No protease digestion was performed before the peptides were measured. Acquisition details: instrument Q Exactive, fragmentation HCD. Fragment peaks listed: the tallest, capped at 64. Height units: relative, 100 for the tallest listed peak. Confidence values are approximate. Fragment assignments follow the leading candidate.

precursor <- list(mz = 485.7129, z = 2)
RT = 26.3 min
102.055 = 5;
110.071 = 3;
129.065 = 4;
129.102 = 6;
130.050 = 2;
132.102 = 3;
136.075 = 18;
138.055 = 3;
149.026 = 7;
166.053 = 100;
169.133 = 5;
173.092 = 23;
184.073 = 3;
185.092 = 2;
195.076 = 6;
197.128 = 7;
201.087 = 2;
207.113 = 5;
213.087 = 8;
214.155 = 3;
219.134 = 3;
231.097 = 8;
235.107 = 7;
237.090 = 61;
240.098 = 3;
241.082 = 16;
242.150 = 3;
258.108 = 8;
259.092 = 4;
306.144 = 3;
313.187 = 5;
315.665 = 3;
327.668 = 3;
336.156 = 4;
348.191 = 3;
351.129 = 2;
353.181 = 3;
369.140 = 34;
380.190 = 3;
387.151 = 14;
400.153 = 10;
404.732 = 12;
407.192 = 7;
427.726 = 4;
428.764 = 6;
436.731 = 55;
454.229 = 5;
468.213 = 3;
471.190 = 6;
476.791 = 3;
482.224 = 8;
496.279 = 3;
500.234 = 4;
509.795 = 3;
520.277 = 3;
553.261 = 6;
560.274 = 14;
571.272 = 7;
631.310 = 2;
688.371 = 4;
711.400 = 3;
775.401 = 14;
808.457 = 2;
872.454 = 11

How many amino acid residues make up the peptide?
A total of 8 residues.

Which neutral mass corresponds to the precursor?
969.411 Da, the result of (m/z minus 1.00728) times 2.

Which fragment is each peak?
y1 (166.053), y2 (237.090), y3 (400.153), y4 (471.190), b2 (259.092), b3 (387.151), b4 (500.234), b5 (571.272), y2-CH4SO (173.092), y3-CH4SO (336.156), y4-CH4SO (407.192), y5-CH4SO (520.277), b2-H2O (241.082), b3-H2O (369.140), b4-H2O (482.224), b5-H2O (553.261), a1 (102.055), a2 (231.097), int(AY-CO) (207.113), int(QI-CO) (214.155), int(AY) (235.107), int(EQ-H2O) (240.098), int(QI) (242.150), int(EQ) (258.108), int(AYA) (306.144), int(QIA) (313.187), int(IAY) (348.191), imm(Y) (136.075)

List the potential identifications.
{"EEQIAYAM(ox)": 0.99}

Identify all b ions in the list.
b2, b3, b4 and b5.